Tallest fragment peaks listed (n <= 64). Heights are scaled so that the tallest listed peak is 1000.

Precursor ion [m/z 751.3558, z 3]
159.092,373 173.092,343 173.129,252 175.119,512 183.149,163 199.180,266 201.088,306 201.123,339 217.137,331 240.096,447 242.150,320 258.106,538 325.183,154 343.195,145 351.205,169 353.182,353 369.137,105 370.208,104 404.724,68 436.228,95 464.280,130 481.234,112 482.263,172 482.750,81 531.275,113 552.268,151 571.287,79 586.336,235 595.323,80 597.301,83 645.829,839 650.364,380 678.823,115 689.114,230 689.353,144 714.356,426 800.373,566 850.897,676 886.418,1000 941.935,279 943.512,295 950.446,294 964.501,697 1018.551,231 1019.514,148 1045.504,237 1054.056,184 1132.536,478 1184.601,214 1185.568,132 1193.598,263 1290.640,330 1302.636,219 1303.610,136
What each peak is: [(175.119, "y1"), (240.096, "b2"), (325.183, "a3"), (353.182, "b3"), (370.208, "int. QLQ"), (481.234, "b4"), (482.750, "y7-18^2"), (552.268, "b5"), (678.823, "y11^2"), (714.356, "y12^2"), (800.373, "y14^2"), (850.897, "y15^2"), (886.418, "y16^2"), (941.935, "y17-17^2"), (950.446, "y17^2"), (964.501, "y7-18")]
Interpretation: [Gln->pyro-Glu]-QQLQATGDASESAEDIFFRR
Estimated confidence: 0.90
Formula: C96H146N28O35; Monoisotopic mass: 2251.0505 Da; Mass error: -2.2 ppm; Bonds covered: 8 of 19; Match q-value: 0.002; Organism: Mus musculus
Apparently also in the isolation window: IRPPADWQPPFAVEVDNFR (3+), giving y3 436.228, b6 650.364, y10 1193.598, y11 1290.640

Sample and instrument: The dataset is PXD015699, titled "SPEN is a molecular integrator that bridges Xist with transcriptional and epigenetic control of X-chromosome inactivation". The biological source of the sample is Mus musculus. The sample: material: nuclear extract; extract: GFP-trap immunoprecipitate. The digestion used trypsin. The spectra come from Q Exactive HF-X, and fragmentation was by HCD.